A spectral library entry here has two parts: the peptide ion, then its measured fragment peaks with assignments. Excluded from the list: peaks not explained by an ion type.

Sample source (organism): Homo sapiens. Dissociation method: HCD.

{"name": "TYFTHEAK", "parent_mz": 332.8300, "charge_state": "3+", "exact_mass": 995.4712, "mz_array": [110.072, 120.081, 129.103, 130.087, 136.076, 147.114, 211.118, 218.150, 221.105, 221.129, 237.124, 239.114, 242.629, 249.099, 249.124, 265.119, 267.109, 283.145, 293.153, 311.141, 320.138, 329.182, 338.146, 347.193, 357.684, 366.689, 368.155, 386.184, 439.196, 448.220, 466.243, 484.254, 515.226, 567.289, 585.300, 732.372], "intensity_array": [1642, 7729, 1580, 1464, 10000, 1041, 216, 1204, 526, 2021, 9736, 2905, 497, 501, 389, 274, 2585, 3142, 1577, 305, 633, 3047, 500, 1338, 482, 2450, 2585, 996, 1077, 421, 457, 4922, 655, 926, 5601, 1903], "ion": ["immonium H", "immonium F", "y1-18", "y1-17", "immonium Y", "y1", "int(TH-28)", "y2", "int(TH-18)", "int(FT-28)", "a2", "int(TH)", "y4^2", "int(HE-18)", "int(FT)", "b2", "int(HE)", "int(YF-28)", "y5^2", "int(YF)", "int(HEA-18)", "y3-18", "int(HEA)", "y3", "y6-18^2", "y6^2", "int(THE)", "int(FTH)", "int(THEA)", "y7^2", "y4-18", "y4", "int(FTHE)", "y5-18", "y5", "y6"]}
Estimated confidence: 99%